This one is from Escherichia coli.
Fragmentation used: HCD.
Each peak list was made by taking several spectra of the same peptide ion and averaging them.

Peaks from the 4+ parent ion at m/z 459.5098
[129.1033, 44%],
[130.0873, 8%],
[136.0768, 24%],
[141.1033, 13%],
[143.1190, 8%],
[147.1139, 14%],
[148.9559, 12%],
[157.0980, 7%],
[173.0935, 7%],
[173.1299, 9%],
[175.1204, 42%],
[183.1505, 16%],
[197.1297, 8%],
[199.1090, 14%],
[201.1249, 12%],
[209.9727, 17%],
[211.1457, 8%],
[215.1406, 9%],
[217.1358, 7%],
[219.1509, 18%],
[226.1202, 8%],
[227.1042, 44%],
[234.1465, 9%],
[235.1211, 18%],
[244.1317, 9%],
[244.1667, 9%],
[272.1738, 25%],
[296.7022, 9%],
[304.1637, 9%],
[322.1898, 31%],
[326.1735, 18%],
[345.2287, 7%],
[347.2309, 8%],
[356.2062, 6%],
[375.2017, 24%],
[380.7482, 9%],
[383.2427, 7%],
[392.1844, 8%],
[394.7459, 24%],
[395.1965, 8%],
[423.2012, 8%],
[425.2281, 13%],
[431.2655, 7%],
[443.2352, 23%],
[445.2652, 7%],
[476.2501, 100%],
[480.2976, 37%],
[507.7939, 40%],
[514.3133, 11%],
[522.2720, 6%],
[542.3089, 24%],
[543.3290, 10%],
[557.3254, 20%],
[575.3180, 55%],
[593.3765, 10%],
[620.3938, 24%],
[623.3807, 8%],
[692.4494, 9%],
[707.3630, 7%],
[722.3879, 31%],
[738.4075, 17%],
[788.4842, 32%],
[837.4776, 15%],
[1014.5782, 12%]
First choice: HKIAGLPAPEVFVTAER - 0.99
Mods: none | Elemental formula: C84H135N23O23 | Explained intensity: 40% | Bond coverage: 9 of 16 | Source protein: Hexitol phosphatase A (hxpA, P77625) | Order not shown by the fragments: H1-L6, P7-A8, P9-E10
Labelled peaks: y1 at 175.1204, b4-NH3++ at 217.1358, y2 at 304.1637, int PEV at 326.1735, y3 at 375.2017, b8++ at 394.7459, int PAPE at 395.1965, y4 at 476.2501, b10++ at 507.7939, b11++ at 557.3254, y5 at 575.3180, b6 at 620.3938, y6 at 722.3879, b8 at 788.4842, b10 at 1014.5782